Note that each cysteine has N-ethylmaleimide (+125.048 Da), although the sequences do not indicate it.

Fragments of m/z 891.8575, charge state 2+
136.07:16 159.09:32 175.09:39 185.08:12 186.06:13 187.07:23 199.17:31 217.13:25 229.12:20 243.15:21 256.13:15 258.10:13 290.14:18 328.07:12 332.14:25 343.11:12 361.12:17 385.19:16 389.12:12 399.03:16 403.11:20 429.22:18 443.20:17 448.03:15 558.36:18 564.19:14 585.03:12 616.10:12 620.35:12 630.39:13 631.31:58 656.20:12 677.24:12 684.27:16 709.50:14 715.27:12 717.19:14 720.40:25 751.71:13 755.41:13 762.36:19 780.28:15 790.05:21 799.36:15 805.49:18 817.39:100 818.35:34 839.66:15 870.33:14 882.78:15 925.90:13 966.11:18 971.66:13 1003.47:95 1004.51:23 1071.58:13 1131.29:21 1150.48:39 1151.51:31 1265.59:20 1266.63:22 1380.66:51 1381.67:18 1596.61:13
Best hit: GESEDDFWWCIDR, probability 0.99
Theoretical neutral mass: 1781.6992 Da; Mass error: +0.7 ppm; Matched intensity: 49%; Bond coverage: 10 of 12; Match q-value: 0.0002; Measured neutral mass: 1781.700 Da; Order taken from the database: G1-E2, C10-I11
Peaks accounted for: {"y1": 175.09, "y2": 290.14, "y4": 631.31, "y5": 817.39, "y6": 1003.47, "y7": 1150.48, "y8": 1265.59, "y9": 1380.66, "y10 2+": 755.41, "y11": 1596.61, "b2": 187.07, "b7": 780.28, "b3-H2O": 256.13, "b7-H2O": 762.36, "b4-H2O or y3-H2O": 385.19, "b4 or y3": 403.11, "p-H2O 2+": 882.78, "y5 iso1": 818.35, "y6 iso1": 1004.51, "y7 iso1": 1151.51, "y9 iso1": 1381.67}

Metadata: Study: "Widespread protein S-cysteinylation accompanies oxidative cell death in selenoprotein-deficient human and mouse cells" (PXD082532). Species in the dataset: Homo sapiens and Mus musculus. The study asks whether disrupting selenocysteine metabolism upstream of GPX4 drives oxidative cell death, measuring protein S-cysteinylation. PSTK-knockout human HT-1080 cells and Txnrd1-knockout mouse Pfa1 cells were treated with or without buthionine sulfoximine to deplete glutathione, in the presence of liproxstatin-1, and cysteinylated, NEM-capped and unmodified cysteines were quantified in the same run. Sample conditions: extract: in-gel tryptic digest. The protease here was trypsin. Measured on Orbitrap Fusion Lumos (HCD). Expect fragment mass errors of up to 0.5 m/z.